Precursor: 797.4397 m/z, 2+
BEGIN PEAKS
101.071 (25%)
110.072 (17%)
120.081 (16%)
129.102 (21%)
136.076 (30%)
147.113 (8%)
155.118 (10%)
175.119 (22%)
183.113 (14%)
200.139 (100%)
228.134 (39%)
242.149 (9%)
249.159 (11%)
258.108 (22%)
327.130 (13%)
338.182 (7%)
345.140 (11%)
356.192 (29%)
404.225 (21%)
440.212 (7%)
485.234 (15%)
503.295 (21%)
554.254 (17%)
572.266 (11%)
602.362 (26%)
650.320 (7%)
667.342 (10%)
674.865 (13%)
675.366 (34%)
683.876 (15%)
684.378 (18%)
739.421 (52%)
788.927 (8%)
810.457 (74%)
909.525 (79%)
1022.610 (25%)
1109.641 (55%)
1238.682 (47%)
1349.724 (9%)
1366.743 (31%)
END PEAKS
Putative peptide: NIQESIVAHVVSAAR, almost certain
Theoretical neutral mass: 1592.8635 Da; Precursor mass error: +0.9 ppm; Protein match: Synaptopodin-2 (Synpo2, E9Q1U2); Residues: 1145-1159; Species: Mus musculus; Precursor neutral mass: 1592.865 Da; Residues whose order the peaks leave open: N1-I2, S12-A13
Annotation: 200.139 a2 | 909.525 y9 | 810.457 y8 | 1109.641 y11 | 739.421 y7 | 1238.682 y12 | 228.134 b2 | 675.366 y13-NH3(2+) | 1366.743 y13 | 356.192 b3 | 602.362 y6 | 101.071 imm(Q) | 1022.610 y10 | 258.108 internal QE | 175.119 y1 | 503.295 y5 | 404.225 y4 | 684.378 y13(2+)+i | 554.254 b5-H2O | 110.072 imm(H) | 683.876 y13(2+) | 485.234 b4 | 674.865 b13(2+) | 327.130 internal QES-H2O | 572.266 b5 | 345.140 internal QES | 667.342 b6-H2O | 1349.724 y13-NH3 | 242.149 internal IQ | 788.927 precursor-NH3(2+) | 338.182 b3-H2O

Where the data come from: Material from Mus musculus was analysed. Label-free quantitative proteomics of integral membrane fractions from brain and other organs of adult wild-type mice, used to compare the abundance of calcium transport systems (PMCA, NCX, SERCA) across tissues. There is one run per tissue. The peptides come from proteins digested with trypsin.